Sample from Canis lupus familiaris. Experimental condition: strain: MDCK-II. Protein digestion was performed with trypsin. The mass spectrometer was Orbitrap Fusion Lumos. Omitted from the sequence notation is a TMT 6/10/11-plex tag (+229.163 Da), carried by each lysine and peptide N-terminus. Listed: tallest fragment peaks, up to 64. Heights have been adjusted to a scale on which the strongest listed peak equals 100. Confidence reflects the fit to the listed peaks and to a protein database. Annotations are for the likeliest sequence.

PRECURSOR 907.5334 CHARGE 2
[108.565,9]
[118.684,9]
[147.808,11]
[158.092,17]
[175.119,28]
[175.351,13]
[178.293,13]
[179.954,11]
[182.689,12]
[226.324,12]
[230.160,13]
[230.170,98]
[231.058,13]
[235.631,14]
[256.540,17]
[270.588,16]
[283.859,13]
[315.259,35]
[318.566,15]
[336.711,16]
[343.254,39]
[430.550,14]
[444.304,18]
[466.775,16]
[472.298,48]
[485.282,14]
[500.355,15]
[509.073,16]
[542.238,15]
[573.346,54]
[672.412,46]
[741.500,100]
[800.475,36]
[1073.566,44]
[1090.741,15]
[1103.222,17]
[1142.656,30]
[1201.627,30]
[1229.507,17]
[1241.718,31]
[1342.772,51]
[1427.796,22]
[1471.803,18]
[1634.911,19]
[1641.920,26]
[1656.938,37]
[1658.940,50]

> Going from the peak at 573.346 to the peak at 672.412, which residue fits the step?
Gap of 99.066 observed, consistent with residue mass 99.068 for valine (V).

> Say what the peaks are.
175.12 (y1+ +R) | 500.36 (y4+ +LVL) | 741.50 (y6+ +QI) | 1142.66 (y10+) | 1241.72 (y11+ +V) | 1342.77 (y12+ +T) | 1471.80 (y13+ +E) | 343.25 (b1+ +L) | 472.30 (b2+ +E) | 573.35 (b3+ +T) | 672.41 (b4+ +V) | 800.48 (b5+ +Q) | 1073.57 (b8+ +SAD) | 1201.63 (b9+ +Q) | 1427.80 (b11+ +IL) | 158.09 (y1-NH3+) | 315.26 (a1+) | 444.30 (a2+) | 230.17 (intact tag)

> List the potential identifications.
LETVQSADQILVLR
Certainty: very strong
Other candidates: none